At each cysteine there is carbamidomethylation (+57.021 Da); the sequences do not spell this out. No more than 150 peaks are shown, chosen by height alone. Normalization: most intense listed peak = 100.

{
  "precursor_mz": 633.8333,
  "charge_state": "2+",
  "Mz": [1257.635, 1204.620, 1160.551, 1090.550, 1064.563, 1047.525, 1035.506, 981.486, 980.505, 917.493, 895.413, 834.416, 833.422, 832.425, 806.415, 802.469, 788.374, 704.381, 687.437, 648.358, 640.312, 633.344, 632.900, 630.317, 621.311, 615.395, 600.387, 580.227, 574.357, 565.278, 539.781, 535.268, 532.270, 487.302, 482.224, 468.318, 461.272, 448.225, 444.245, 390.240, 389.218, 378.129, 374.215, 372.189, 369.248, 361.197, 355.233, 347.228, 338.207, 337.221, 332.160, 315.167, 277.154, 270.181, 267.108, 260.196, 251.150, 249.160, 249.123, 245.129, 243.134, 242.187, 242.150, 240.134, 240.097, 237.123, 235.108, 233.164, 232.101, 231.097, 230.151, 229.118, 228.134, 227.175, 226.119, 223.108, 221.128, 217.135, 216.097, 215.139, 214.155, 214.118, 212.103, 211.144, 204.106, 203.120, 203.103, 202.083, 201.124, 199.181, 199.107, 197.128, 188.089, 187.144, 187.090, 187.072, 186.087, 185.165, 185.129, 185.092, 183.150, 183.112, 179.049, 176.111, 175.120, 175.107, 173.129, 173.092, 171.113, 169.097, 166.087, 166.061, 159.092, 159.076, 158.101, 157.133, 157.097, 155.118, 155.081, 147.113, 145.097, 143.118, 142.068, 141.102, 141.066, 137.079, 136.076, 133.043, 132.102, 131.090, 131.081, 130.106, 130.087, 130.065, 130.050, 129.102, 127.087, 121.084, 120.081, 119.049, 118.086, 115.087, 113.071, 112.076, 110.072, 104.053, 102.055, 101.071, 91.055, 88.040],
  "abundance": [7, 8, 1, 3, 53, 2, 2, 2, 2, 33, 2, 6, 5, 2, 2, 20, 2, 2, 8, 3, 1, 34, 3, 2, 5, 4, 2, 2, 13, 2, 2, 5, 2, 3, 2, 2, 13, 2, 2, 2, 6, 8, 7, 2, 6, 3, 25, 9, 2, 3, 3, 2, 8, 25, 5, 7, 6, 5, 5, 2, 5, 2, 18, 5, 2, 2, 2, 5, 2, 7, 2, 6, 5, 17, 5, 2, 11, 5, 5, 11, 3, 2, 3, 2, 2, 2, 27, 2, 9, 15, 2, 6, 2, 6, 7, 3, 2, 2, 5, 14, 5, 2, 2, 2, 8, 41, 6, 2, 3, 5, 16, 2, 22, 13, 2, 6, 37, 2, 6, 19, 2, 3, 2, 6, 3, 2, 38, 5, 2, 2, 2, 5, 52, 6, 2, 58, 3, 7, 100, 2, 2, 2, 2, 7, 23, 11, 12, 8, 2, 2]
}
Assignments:
147.113: y1 +K
260.196: y2 +L
347.228: y3 +S
461.272: y4 +N
574.357: y5 +L
687.437: y6 +L
802.469: y7 +D
917.493: y8 +D
1064.563: y9 +F
203.103: b2 +TT
580.227: b5 +FDD
129.102: y1-H2O
130.087: y1-NH3
242.187: y2-H2O
444.245: y4-NH3
1047.525: y9-NH3
185.092: b2-H2O
332.160: b3-H2O
788.374: b7-H2O
175.107: a2
315.167: internal LNS
378.129: internal FDD
88.040: Imm-D
120.081: Imm-F
121.084: Imm-F M+1
131.090: y1-NH3 M+1
176.111: a2 M+1
204.106: b2 M+1
Best match: TTFDDLLNSLK
Assignment confidence: confident
Close rivals: none
Formula: C56H91N13O20
Calculated mass: 1265.6503 Da
Matched intensity: 42%

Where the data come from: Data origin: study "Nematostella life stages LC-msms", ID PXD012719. The sample derives from Nematostella vectensis. Digestion of the proteins employed trypsin. Data were collected on Q Exactive. Fragment peaks have been charge-reduced to 1+ wherever their charge could be determined.